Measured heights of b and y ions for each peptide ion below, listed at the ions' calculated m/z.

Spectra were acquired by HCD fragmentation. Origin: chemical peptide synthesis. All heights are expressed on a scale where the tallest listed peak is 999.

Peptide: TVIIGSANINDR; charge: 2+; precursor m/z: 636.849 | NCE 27
846.406, int 999 = y8
201.123, int 421 = b2
959.490, int 383 = y9
314.207, int 359 = b3
1072.575, int 258 = y10
789.385, int 164 = y7
480.249, int 137 = y9++
175.119, int 127 = y1
631.316, int 87 = y5
536.791, int 69 = y10++
702.353, int 65 = y6

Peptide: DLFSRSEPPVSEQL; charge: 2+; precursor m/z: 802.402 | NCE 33
835.394, int 999 = b7
769.409, int 495 = y7
1128.568, int 374 = b10
260.160, int 261 = y2
515.254, int 186 = b9++
466.727, int 183 = b8++
932.447, int 143 = b8
229.118, int 125 = b2
1344.643, int 124 = b12
1215.600, int 102 = b11
619.320, int 86 = b5
672.356, int 74 = y6
564.788, int 74 = b10++
706.352, int 68 = b6
608.304, int 59 = b11++
132.102, int 58 = y1
476.235, int 37 = y4
376.187, int 35 = b3
1228.617, int 26 = y11
389.203, int 24 = y3
672.825, int 23 = b12++
418.201, int 20 = b7++
736.854, int 16 = b13++
688.346, int 14 = y12++
463.219, int 11 = b4
1029.500, int 10 = b9
1375.685, int 9 = y12

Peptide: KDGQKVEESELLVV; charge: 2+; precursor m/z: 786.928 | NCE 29
622.312, int 999 = b11++
678.854, int 745 = b12++
728.388, int 318 = b13++
565.770, int 278 = b10++
217.155, int 235 = y2
656.373, int 196 = b6
1243.616, int 183 = b11
665.367, int 119 = y12++
914.458, int 118 = b8
1356.701, int 108 = b12
785.415, int 105 = b7
1130.532, int 92 = b10
557.304, int 87 = b5
429.209, int 53 = b4
244.129, int 52 = b2
1001.490, int 44 = b9
118.086, int 32 = y1
330.239, int 23 = y3
501.249, int 21 = b9++
457.733, int 15 = b8++

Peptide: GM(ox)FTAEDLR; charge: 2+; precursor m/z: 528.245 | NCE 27
851.426, int 999 = y7
205.064, int 632 = b2
704.357, int 506 = y6
288.203, int 418 = y2
603.310, int 402 = y5
532.273, int 165 = y4
352.133, int 128 = b3
403.230, int 75 = y3
453.180, int 58 = b4
175.119, int 52 = y1
426.217, int 52 = y7++
499.734, int 36 = y8++
524.217, int 14 = b5
302.158, int 13 = y5++
653.260, int 4 = b6
352.682, int 4 = y6++
768.287, int 3 = b7
881.371, int 1 = b8

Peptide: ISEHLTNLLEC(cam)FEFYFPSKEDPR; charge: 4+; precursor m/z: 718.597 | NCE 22
272.172, int 999 = y2
925.906, int 478 = y14++
908.484, int 355 = b8
861.385, int 326 = y13++
454.745, int 260 = b8++
781.370, int 231 = y12++
707.836, int 188 = y11++
575.809, int 177 = b10++
511.287, int 168 = b9++
795.400, int 145 = b7
643.314, int 115 = y10++
1021.568, int 110 = b9
574.592, int 89 = y13+++
982.448, int 82 = y15++
655.824, int 67 = b11++
867.405, int 65 = b21+++
867.414, int 65 = b14++
1150.610, int 65 = b10
617.607, int 62 = y14+++
569.780, int 54 = y9++
398.203, int 52 = b7++
655.301, int 42 = y15+++
793.880, int 37 = b13++
828.421, int 29 = y7
414.714, int 24 = y7++
488.248, int 22 = y8++
729.358, int 22 = b12++
681.357, int 21 = b6
692.996, int 20 = y16+++
521.249, int 14 = y12+++
1310.641, int 14 = b11
920.099, int 14 = y22+++
948.945, int 13 = b15++
175.119, int 12 = y1
580.309, int 12 = b5
201.123, int 9 = b2
467.225, int 9 = b4
516.241, int 6 = y4

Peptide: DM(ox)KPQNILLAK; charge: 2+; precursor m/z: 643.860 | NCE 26
586.347, int 999 = y10++
896.556, int 880 = y8
512.829, int 359 = y9++
263.070, int 320 = b2
218.150, int 189 = y2
391.165, int 112 = b3
331.234, int 107 = y3
147.113, int 104 = y1
1024.651, int 86 = y9
444.318, int 63 = y4
1069.571, int 60 = b9
478.747, int 60 = b8++
956.487, int 50 = b8
1140.608, int 49 = b10
843.403, int 39 = b7
448.782, int 36 = y8++
422.205, int 36 = b7++
671.445, int 32 = y6
535.289, int 32 = b9++
799.504, int 22 = y7
570.808, int 21 = b10++
557.402, int 17 = y5
616.276, int 11 = b5
730.319, int 11 = b6
488.217, int 5 = b4
365.663, int 3 = b6++

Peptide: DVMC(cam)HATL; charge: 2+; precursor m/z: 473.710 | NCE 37
132.102, int 999 = y1
215.103, int 775 = b2
441.246, int 697 = y4
233.150, int 259 = y2
732.317, int 235 = y6
601.276, int 192 = y5
643.233, int 139 = b5
346.143, int 126 = b3

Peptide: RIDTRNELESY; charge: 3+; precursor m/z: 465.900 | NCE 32
564.294, int 999 = b9++
443.230, int 753 = b7++
182.081, int 646 = y1
499.773, int 344 = b8++
385.219, int 335 = b3
269.113, int 274 = y2
607.810, int 271 = b10++
378.709, int 90 = b6++
486.267, int 87 = b4
321.688, int 30 = b5++
270.192, int 9 = b2
1127.580, int 8 = b9
885.454, int 6 = b7

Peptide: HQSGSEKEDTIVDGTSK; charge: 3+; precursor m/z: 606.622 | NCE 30
606.309, int 999 = y6
776.870, int 404 = y15++
499.712, int 247 = b9++
266.125, int 240 = b2
392.214, int 231 = y4
935.468, int 223 = y9
626.253, int 203 = b6
507.241, int 178 = y5
820.441, int 163 = y8
840.900, int 160 = y16++
442.199, int 140 = b8++
719.393, int 130 = y7
1064.511, int 130 = y10
234.145, int 117 = y2
713.826, int 106 = b13++
550.236, int 105 = b10++
147.113, int 101 = y1
754.348, int 97 = b7
596.806, int 76 = y11++
497.210, int 51 = b5

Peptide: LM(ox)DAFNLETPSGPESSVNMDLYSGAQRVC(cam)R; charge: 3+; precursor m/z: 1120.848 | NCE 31
1155.534, int 999 = y21++
1206.057, int 494 = y22++
1270.579, int 396 = y23++
1327.121, int 222 = y24++
376.154, int 212 = b3
1209.616, int 205 = y10
1384.142, int 191 = y25++
1457.677, int 145 = y26++
1063.491, int 135 = y19++
447.191, int 122 = b4
605.311, int 98 = y10++
261.127, int 96 = b2
1107.007, int 94 = y20++
175.119, int 93 = y1
1034.981, int 91 = y18++
921.933, int 89 = y16++
785.367, int 76 = y13++
467.238, int 72 = y8++
1550.709, int 62 = y28++
1493.195, int 54 = y27++
708.302, int 54 = b6
821.386, int 51 = b7
548.769, int 45 = y9++
834.901, int 45 = y14++
662.825, int 40 = y11++
594.259, int 35 = b5
1464.163, int 35 = b27++
434.218, int 30 = y3
878.417, int 29 = y15++
950.429, int 25 = b8

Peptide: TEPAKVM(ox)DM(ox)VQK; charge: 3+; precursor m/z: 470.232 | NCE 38
231.098, int 999 = b2
147.113, int 557 = y1
275.171, int 324 = y2
882.406, int 287 = y7
589.799, int 275 = y10++
783.338, int 244 = y6
541.273, int 206 = y9++
521.275, int 201 = y4
636.302, int 199 = y5
505.754, int 161 = y8++
374.240, int 158 = y3
1010.501, int 66 = y8

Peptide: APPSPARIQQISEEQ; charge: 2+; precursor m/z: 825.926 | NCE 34
1482.755, int 999 = y13
169.097, int 720 = b2
147.076, int 606 = y1
1298.670, int 333 = y11
790.407, int 286 = y14++
1159.658, int 201 = b11
276.119, int 191 = y2
1375.733, int 179 = b13
1046.574, int 169 = b10
353.182, int 148 = b4
1385.702, int 138 = y12
918.516, int 127 = b9
266.150, int 104 = b3
1246.690, int 94 = b12
1504.775, int 92 = b14
523.791, int 90 = b10++
492.194, int 87 = y4
677.373, int 84 = b7
580.333, int 41 = b11++
741.881, int 39 = y13++
605.278, int 36 = y5
1201.617, int 26 = y10
1130.580, int 25 = y9
405.162, int 24 = y3
623.849, int 18 = b12++
450.235, int 14 = b5
752.891, int 12 = b14++
688.370, int 12 = b13++
521.272, int 8 = b6
459.761, int 6 = b9++

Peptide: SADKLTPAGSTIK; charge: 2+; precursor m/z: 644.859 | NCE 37
673.388, int 999 = y7
774.436, int 618 = y8
515.282, int 333 = b5
887.520, int 311 = y9
147.113, int 253 = y1
159.076, int 220 = b2
616.330, int 197 = b6
505.298, int 184 = y5
274.103, int 132 = b3
260.197, int 120 = y2
361.245, int 117 = y3
402.198, int 100 = b4
576.335, int 79 = y6
448.277, int 77 = y4
1015.615, int 50 = y10
508.311, int 39 = y10++
1130.642, int 37 = y11
784.420, int 35 = b8
841.441, int 32 = b9
1029.521, int 26 = b11
928.473, int 22 = b10
601.343, int 15 = y12++
421.224, int 15 = b9++
565.824, int 12 = y11++
337.198, int 12 = y7++
464.740, int 11 = b10++